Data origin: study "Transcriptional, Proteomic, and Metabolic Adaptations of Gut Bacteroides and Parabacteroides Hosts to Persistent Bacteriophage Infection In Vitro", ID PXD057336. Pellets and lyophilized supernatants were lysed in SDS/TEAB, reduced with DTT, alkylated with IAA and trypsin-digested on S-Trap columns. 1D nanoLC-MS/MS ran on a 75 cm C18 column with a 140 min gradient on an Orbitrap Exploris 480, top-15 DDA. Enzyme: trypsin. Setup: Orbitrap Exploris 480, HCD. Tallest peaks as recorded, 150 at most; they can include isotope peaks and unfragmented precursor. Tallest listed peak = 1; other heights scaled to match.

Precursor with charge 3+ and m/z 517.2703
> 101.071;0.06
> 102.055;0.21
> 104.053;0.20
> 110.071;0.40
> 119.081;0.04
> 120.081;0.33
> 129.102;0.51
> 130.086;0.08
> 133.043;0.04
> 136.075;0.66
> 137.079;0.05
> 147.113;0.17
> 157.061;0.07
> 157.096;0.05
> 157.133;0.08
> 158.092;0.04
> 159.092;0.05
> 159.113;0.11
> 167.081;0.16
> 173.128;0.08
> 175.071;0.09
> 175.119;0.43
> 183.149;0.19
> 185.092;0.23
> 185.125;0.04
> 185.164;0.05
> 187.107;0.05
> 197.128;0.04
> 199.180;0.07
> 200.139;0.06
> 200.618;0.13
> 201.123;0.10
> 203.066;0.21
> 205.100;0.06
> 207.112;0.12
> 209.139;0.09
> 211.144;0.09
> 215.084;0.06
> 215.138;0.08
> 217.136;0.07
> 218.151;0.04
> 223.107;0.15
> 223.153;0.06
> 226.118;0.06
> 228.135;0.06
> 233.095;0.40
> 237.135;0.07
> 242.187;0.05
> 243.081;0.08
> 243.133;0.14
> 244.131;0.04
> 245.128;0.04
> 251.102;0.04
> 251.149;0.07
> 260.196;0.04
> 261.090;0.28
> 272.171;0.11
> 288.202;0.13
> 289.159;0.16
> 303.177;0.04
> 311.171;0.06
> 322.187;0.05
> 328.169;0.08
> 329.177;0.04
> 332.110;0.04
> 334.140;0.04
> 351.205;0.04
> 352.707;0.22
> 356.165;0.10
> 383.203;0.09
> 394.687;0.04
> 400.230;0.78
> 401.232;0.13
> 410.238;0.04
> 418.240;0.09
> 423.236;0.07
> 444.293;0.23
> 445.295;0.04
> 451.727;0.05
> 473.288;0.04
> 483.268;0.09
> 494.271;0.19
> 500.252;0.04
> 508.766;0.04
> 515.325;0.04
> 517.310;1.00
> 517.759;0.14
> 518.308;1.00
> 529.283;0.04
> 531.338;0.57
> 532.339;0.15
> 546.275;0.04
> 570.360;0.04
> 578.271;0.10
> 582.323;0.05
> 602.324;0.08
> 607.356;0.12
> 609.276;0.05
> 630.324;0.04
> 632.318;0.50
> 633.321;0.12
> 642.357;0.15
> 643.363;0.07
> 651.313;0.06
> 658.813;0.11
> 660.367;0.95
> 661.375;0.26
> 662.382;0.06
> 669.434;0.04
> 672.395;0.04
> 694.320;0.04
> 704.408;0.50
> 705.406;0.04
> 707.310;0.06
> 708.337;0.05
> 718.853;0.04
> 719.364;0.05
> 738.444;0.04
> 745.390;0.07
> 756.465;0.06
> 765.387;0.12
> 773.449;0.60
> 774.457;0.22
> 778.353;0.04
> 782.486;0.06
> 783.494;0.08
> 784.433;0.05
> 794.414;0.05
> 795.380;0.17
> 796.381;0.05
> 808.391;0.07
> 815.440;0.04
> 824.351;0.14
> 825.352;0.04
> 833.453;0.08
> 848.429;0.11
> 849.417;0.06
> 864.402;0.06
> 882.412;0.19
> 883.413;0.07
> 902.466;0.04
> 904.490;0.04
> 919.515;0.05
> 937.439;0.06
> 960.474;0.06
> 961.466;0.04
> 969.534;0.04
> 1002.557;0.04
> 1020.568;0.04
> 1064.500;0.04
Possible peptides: unassigned
Precursor neutral mass: 1548.789 Da